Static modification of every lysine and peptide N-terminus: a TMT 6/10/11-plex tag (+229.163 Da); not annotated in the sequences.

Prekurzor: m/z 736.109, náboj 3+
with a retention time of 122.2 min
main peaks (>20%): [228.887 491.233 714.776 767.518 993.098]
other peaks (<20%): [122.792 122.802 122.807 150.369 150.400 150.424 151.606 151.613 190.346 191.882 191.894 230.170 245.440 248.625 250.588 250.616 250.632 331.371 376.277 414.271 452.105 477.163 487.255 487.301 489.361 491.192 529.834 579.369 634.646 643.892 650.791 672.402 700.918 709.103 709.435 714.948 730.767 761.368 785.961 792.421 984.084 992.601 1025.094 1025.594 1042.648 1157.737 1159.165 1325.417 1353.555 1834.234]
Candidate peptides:
- SADKVVVEGINM[+15.9949]IK - 0.90
Modified residues: oxidation on M12 | Elemental formula: C89[13C]12H175N20[15N]3O28S | Backbone bonds with an ion: 7 of 13 | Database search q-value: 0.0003 | Protein: Large ribosomal subunit protein uL24 (rplX, J7M422) | Species: Lacticaseibacillus rhamnosus | Observed mass: 2205.305 Da
Peak labels:
| m/z | ion |
|---|---|
| 230.170 | tag ion |
| 376.277 | y1 |
| 489.361 | y2 |
| 529.834 | b6^2 |
| 579.369 | b7^2 |
| 643.892 | b8^2 |
| 672.402 | b9^2 |
| 714.776 | parent-CH4SO^3 |
| 785.961 | b11^2 |
| 1157.737 | b7 |

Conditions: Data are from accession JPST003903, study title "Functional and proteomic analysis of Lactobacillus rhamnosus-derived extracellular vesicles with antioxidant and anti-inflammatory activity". The analysed material came from Lacticaseibacillus rhamnosus. Experimental condition: strain: BS-Pro-8 (KCTC 15876BP); material: bacterial vesicles (extracellular vesicles and cell-derived vesicles, pooled); method: TMT 6-plex, nano-LC C18, Orbitrap Exploris 480; tmt channels: extracellular vesicles and cell-derived vesicles. Protease used: trypsin. Which fragmentation method? HCD.